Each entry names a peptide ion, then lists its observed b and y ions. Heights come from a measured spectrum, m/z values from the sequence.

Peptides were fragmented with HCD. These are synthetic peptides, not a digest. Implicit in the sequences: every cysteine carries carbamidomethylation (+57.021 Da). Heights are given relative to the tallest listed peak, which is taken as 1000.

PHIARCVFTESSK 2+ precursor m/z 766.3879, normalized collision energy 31
	147.113 (int. 429) y1+
	234.145 (int. 373) y2+
	235.119 (int. 1000) b2+
	321.177 (int. 725) y3+
	551.267 (int. 329) y5+
	606.303 (int. 425) b10++
	693.335 (int. 327) b12++
	698.336 (int. 330) y6+
	735.372 (int. 364) b6+
	981.509 (int. 281) b8+
	1297.657 (int. 319) y11+
	1298.631 (int. 329) b11+

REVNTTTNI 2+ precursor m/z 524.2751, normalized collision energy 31
	132.102 (int. 260) y1+
	246.145 (int. 551) y2+
	286.151 (int. 92) b2+
	300.659 (int. 138) b5++
	347.193 (int. 107) y3+
	351.182 (int. 54) b6++
	385.219 (int. 238) b3+
	499.262 (int. 654) b4+
	600.310 (int. 771) b5+
	701.358 (int. 888) b6+
	802.405 (int. 1000) b7+
	916.448 (int. 921) b8+

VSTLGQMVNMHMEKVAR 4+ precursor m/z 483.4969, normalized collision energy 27
	175.119 (int. 39) y1+
	187.108 (int. 159) b2+
	246.156 (int. 16) y2+
	288.155 (int. 12) b3+
	345.224 (int. 14) y3+
	367.205 (int. 14) y6++
	401.239 (int. 16) b4+
	405.543 (int. 74) y10+++
	435.734 (int. 153) y7++
	449.223 (int. 41) y11+++
	458.261 (int. 13) b5+
	473.319 (int. 35) y4+
	491.909 (int. 17) y12+++
	501.255 (int. 146) y8++
	510.916 (int. 125) y13+++
	548.611 (int. 200) y14+++
	558.276 (int. 776) y9++
	582.293 (int. 114) y15+++
	586.320 (int. 93) b6+
	602.362 (int. 55) y5+
	607.810 (int. 699) y10++
	611.304 (int. 65) y16+++
	673.331 (int. 653) y11++
	717.360 (int. 48) b7+
	733.403 (int. 103) y6+
	737.360 (int. 113) y12++
	765.871 (int. 1000) y13++
	822.413 (int. 224) y14++
	870.461 (int. 68) y7+
	1115.545 (int. 16) y9+

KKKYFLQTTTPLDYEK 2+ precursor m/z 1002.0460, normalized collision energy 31
	147.113 (int. 219) y1+
	257.197 (int. 379) b2+
	276.155 (int. 166) y2+
	385.292 (int. 227) b3+
	439.219 (int. 445) y3+
	548.355 (int. 130) b4+
	554.246 (int. 251) y4+
	695.424 (int. 166) b5+
	764.383 (int. 1000) y6+
	782.940 (int. 161) b13++
	808.508 (int. 265) b6+
	864.472 (int. 128) b14++
	865.430 (int. 279) y7+
	873.951 (int. 433) y14++
	928.993 (int. 345) b15++
	936.567 (int. 169) b7+
	937.999 (int. 298) y15++
	966.478 (int. 221) y8+
	1037.614 (int. 113) b8+
	1067.526 (int. 348) y9+
	1195.584 (int. 260) y10+
	1239.710 (int. 295) b10+
	1308.668 (int. 255) y11+
	1455.737 (int. 291) y12+
	1564.873 (int. 226) b13+
	1618.800 (int. 253) y13+

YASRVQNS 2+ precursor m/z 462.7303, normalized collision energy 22
	106.050 (int. 103) y1+
	220.093 (int. 292) y2+
	235.108 (int. 460) b2+
	410.209 (int. 497) b7++
	577.309 (int. 161) b5+
	690.353 (int. 1000) y6+
	705.368 (int. 626) b6+
	761.390 (int. 339) y7+

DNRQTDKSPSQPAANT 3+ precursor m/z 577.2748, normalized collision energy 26
	120.066 (int. 273) y1+
	234.108 (int. 226) y2+
	305.146 (int. 54) y3+
	386.178 (int. 19) b3+
	429.707 (int. 21) b7++
	473.223 (int. 285) b8++
	473.235 (int. 285) y5+
	514.237 (int. 19) b4+
	521.749 (int. 19) b9++
	565.265 (int. 159) b10++
	615.284 (int. 66) b5+
	629.295 (int. 937) b11++
	677.821 (int. 33) b12++
	713.339 (int. 606) b13++
	730.311 (int. 101) b6+
	748.858 (int. 1000) b14++
	805.880 (int. 698) b15++
	858.406 (int. 50) b7+
	945.438 (int. 39) b8+
	1257.582 (int. 13) b11+

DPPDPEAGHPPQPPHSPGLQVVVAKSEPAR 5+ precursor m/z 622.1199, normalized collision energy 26
	175.119 (int. 60) y1+
	213.087 (int. 1000) b2+
	310.140 (int. 102) b3+
	343.209 (int. 114) y3+
	344.193 (int. 46) y6++
	379.711 (int. 50) y7++
	425.167 (int. 84) b4+
	429.246 (int. 64) y8++
	458.693 (int. 19) b9++
	472.251 (int. 47) y4+
	478.780 (int. 62) y9++
	484.284 (int. 119) y14+++
	513.295 (int. 34) y15+++
	552.918 (int. 12) b16+++
	558.981 (int. 10) y16+++
	559.283 (int. 290) y5+
	592.343 (int. 21) y11++
	623.683 (int. 214) y18+++
	648.885 (int. 13) y12++
	677.396 (int. 19) y13++
	684.657 (int. 24) b20+++
	687.378 (int. 117) y6+
	698.720 (int. 28) y20+++
	716.828 (int. 34) b14++
	717.680 (int. 19) b21+++
	725.922 (int. 240) y14++
	731.071 (int. 443) y21+++
	758.416 (int. 152) y7+
	769.438 (int. 48) y15++
	776.757 (int. 24) y22+++
	795.764 (int. 28) y23+++
	819.443 (int. 54) y24+++
	837.968 (int. 21) y16++
	857.484 (int. 101) y8+
	862.458 (int. 16) y25+++
	886.494 (int. 22) y17++
	894.809 (int. 200) y26+++
	933.151 (int. 23) y27+++
	935.021 (int. 40) y18++
	956.552 (int. 36) y9+
	1026.482 (int. 39) b20++
	1096.103 (int. 33) y21++

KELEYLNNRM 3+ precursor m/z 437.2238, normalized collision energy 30
	150.058 (int. 25) y1+
	258.145 (int. 48) b2+
	267.626 (int. 10) y4++
	306.159 (int. 26) y2+
	324.168 (int. 24) y5++
	371.229 (int. 56) b3+
	420.202 (int. 188) y3+
	500.271 (int. 204) b4+
	534.245 (int. 1000) y4+
	580.807 (int. 6) b9++
	647.329 (int. 149) y5+
	663.335 (int. 452) b5+
	776.419 (int. 35) b6+
	810.393 (int. 15) y6+

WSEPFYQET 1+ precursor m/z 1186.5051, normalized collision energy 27
	120.066 (int. 18) y1+
	249.108 (int. 16) y2+
	274.119 (int. 27) b2+
	377.167 (int. 79) y3+
	403.161 (int. 67) b3+
	500.214 (int. 45) b4+
	540.230 (int. 106) y4+
	647.282 (int. 162) b5+
	687.298 (int. 18) y5+
	784.351 (int. 1000) y6+
	810.346 (int. 154) b6+
	913.394 (int. 80) y7+
	938.404 (int. 131) b7+
	1000.426 (int. 7) y8+
	1067.447 (int. 94) b8+

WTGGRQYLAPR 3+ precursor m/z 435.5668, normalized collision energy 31
	175.119 (int. 145) y1+
	272.172 (int. 124) y2+
	288.134 (int. 18) b2+
	343.209 (int. 214) y3+
	456.293 (int. 171) y4+
	480.772 (int. 68) y8++
	509.283 (int. 794) y9++
	559.807 (int. 1000) y10++
	619.356 (int. 104) y5+
	747.415 (int. 106) y6+

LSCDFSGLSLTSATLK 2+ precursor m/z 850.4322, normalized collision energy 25
	147.113 (int. 86) y1+
	201.123 (int. 86) b2+
	260.197 (int. 79) y2+
	361.154 (int. 64) b3+
	361.245 (int. 153) y3+
	432.282 (int. 84) y4+
	476.181 (int. 292) b4+
	519.314 (int. 204) y5+
	612.845 (int. 7) y12++
	620.361 (int. 315) y6+
	623.249 (int. 212) b5+
	710.281 (int. 110) b6+
	733.445 (int. 253) y7+
	750.374 (int. 408) y14++
	767.303 (int. 121) b7+
	793.890 (int. 145) y15++
	820.477 (int. 888) y8+
	880.387 (int. 162) b8+
	933.562 (int. 208) y9+
	967.419 (int. 42) b9+
	990.583 (int. 783) y10+
	1077.615 (int. 1000) y11+
	1080.503 (int. 23) b10+
	1181.551 (int. 25) b11+
	1224.683 (int. 369) y12+
	1268.583 (int. 7) b12+
	1339.710 (int. 308) y13+
	1440.667 (int. 8) b14+
	1499.741 (int. 74) y14+
	1553.752 (int. 11) b15+
	1586.773 (int. 37) y15+